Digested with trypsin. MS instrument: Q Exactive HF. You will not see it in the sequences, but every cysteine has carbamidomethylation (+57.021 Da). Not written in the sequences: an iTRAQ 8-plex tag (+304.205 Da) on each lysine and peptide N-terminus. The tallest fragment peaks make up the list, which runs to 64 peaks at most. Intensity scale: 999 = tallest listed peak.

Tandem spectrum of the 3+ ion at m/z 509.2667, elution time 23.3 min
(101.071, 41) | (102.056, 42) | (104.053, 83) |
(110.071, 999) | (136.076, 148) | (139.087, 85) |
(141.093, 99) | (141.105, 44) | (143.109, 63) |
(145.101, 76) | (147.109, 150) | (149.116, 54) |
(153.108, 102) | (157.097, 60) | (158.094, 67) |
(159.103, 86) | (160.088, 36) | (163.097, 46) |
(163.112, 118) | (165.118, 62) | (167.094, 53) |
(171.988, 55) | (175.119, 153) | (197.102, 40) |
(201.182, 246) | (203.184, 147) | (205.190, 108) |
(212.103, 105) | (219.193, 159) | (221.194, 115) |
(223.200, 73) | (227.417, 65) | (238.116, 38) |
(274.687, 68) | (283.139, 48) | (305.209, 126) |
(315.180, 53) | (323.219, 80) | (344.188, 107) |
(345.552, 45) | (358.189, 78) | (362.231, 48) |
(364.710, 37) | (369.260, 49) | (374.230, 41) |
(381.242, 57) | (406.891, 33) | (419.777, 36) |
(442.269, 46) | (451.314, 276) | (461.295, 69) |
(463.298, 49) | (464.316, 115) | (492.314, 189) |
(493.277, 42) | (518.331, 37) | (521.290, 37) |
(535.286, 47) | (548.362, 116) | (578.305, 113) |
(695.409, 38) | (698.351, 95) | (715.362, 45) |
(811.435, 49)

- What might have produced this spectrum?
  SEGHLYVSSSR
Estimated confidence: 99%
Runners-up: none in contention

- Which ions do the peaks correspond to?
  y1 175.12
y5 535.29
y6 698.35
y7 811.44
b2 521.29
b4^2 358.19
y1-17 158.09
imm. E 102.06
imm. H 110.07
imm. Y 136.08

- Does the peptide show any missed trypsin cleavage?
  Zero.

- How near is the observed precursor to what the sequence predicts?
  Theoretical m/z = 509.2686, thus error = -3.7 ppm.